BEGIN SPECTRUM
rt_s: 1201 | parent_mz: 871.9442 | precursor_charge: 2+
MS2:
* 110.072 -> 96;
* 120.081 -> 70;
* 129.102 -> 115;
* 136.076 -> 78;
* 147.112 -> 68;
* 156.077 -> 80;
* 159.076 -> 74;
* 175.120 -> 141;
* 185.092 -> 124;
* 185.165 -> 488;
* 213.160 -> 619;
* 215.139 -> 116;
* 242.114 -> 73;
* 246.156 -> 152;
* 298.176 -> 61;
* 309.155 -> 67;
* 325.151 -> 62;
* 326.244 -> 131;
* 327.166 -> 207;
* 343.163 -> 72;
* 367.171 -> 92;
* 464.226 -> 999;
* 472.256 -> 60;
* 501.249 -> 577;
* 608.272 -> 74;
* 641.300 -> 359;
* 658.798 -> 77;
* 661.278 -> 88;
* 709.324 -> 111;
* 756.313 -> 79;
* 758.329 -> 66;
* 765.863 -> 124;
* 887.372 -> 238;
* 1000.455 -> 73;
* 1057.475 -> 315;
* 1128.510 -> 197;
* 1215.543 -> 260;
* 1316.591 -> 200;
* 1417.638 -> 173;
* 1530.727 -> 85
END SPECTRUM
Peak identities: 175.120 is y1, 246.156 is y2, 641.300 is y5, 887.372 is y7, 1000.455 is y8, 1057.475 is y9, 1128.510 is y10, 1215.543 is y11, 608.272 is y11^2, 1316.591 is y12, 658.798 is y12^2, 1417.638 is y13, 709.324 is y13^2, 1530.727 is y14, 765.863 is y14^2, 213.160 is b2, 326.244 is b3, 185.165 is a2, 159.076 is internal SA, 215.139 is internal LT, 110.072 is immonium H
Suggested sequence: VILTTSAGIMDHEEAR [almost certain]
Formula: C73H123N21O26S; Mass error: +4.0 ppm; Explained intensity: 57%; Bond coverage: 11 of 15

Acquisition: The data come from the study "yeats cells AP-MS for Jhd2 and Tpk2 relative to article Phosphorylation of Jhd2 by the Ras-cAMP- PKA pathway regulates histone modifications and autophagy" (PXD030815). Sample origin: Saccharomyces cerevisiae. Proteins were proteolysed with trypsin. Instrument: Q Exactive HF, HCD.